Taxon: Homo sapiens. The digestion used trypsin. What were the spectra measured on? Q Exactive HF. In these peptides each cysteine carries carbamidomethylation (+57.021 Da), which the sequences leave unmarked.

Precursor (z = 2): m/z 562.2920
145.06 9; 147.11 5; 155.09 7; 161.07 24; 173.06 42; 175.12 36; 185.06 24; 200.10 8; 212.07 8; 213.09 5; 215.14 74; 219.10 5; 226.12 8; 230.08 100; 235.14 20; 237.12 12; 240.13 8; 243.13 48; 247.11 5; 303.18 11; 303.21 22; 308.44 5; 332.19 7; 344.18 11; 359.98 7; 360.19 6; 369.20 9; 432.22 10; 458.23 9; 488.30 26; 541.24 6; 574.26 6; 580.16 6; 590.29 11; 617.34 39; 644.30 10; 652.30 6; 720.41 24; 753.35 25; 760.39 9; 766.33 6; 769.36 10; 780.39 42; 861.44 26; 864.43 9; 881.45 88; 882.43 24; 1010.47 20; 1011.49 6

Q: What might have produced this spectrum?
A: LETYENARK (confidence 99%)

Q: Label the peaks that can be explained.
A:
147.11: y1
215.14: a2
243.13: b2
303.21: y2
344.18: b3
432.22: y7-H2O²⁺
488.30: y4
617.34: y5
780.39: y6
864.43: y7-NH3
881.45: y7
1010.47: y8

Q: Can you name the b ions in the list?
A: b2 and b3.